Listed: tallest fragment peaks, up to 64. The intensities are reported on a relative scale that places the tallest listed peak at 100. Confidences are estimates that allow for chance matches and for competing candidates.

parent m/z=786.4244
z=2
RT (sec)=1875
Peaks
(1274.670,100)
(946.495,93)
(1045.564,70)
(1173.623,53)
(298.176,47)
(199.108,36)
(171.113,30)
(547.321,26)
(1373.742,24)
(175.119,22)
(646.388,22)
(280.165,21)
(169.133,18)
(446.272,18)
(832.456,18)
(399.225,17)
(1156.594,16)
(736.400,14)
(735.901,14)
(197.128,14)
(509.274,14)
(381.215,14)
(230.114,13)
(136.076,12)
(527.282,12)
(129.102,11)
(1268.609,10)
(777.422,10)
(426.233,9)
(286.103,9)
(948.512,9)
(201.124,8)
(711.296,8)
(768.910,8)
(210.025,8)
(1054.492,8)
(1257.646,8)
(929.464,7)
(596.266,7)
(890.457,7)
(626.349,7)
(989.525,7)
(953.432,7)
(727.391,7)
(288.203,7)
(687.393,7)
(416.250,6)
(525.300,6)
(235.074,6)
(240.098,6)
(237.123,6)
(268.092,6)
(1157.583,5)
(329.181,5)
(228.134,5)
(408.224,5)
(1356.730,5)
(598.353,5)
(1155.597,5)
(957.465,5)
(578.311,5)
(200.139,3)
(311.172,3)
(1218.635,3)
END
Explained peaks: y1 (175.119); y2 (288.203); y4 (446.272); y5 (547.321); y6 (646.388); y7 (832.456); y8 (946.495); y9 (1045.564); y10 (1173.623); y11 (1274.670); y12 (1373.742); y13^2+ (735.901); b2 (199.108); b3 (298.176); b4 (399.225); b5 (527.282); b6 (626.349); y8-NH3 (929.464); y10-NH3 (1156.594); y10-H2O^2+ (578.311); y11-NH3 (1257.646); y13-NH3^2+ (727.391); b3-H2O (280.165); b4-H2O (381.215); b5-H2O (509.274); a2 (171.113); a6 (598.353); precursor-H2O^2+ (777.422); PV-CO internal (169.133); PV internal (197.128); QV-CO internal (200.139); VT internal (201.124); QV internal (228.134); TQ internal (230.114); VTQ-H2O internal (311.172); VTQ internal (329.181); PVTQ internal (426.233); PVTQV internal (525.300); y13^2+ isotope (736.400)
Best hit: TPVTQVNE[+57.0215]VTGTLR
Probability correct: 90%
Modified residues: carbamidomethylation on E8
Molecular formula: C66H114N20O24
Monoisotopic mass: 1570.8315 Da
Order taken from the database: G11-T12

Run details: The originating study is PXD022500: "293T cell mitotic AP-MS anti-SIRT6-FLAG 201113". Taxonomy: Homo sapiens. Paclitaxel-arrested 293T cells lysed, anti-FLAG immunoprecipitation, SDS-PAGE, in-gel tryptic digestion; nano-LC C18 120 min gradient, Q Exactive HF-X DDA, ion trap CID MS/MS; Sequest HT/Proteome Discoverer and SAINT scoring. Experimental condition: strain: HEK293T; material: cells; treatment: paclitaxel (mitotic arrest); time: mitosis; medium: DMEM with 10% fetal bovine serum; extract: anti-FLAG immunoprecipitation, in-gel digest. Digest: trypsin. Fragmentation was carried out by HCD.